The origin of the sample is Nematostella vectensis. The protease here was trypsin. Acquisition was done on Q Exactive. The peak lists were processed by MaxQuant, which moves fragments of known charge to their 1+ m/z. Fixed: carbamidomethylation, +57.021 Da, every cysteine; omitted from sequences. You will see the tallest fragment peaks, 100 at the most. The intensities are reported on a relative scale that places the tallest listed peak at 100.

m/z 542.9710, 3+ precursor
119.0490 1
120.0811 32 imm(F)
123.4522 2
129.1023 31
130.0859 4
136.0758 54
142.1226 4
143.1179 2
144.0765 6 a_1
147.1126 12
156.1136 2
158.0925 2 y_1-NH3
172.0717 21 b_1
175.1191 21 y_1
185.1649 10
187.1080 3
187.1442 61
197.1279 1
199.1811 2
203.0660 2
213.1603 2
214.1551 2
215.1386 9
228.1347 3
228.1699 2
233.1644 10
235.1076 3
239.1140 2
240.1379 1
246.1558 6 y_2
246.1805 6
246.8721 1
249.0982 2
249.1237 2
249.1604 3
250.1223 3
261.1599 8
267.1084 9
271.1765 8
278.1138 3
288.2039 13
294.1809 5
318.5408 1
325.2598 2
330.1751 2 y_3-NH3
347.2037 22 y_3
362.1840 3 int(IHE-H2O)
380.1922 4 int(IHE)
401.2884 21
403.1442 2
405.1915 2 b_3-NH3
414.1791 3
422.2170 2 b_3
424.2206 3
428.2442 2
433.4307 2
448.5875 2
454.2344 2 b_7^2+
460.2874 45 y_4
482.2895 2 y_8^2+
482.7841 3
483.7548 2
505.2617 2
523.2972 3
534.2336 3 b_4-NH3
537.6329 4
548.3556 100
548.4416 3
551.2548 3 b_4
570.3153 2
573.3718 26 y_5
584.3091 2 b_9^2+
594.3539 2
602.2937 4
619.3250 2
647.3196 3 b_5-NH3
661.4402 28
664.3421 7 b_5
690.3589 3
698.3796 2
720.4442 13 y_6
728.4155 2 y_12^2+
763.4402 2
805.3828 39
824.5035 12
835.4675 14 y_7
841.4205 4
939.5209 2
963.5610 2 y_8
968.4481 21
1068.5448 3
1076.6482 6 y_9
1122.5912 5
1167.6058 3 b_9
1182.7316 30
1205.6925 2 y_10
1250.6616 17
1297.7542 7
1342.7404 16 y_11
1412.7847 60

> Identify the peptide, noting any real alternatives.
[Carbamyl]-QIHEIKDFLITAR (prob. 0.85)

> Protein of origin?
Large ribosomal subunit protein eL38 (NEMVEDRAFT_v1g226298, A7RKV4), residues 4 to 16.

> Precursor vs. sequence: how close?
Error in ppm: +1.4 (calculated m/z 542.9703).

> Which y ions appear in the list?
y1, y2, y3, y4, y5, y6, y7, y8, y9, y10, y11 and y12.

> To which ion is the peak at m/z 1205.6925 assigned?
The ion at m/z 1205.6925 is y_10, corresponding to the last 10 residues (EIKDFLITAR), charge 1+.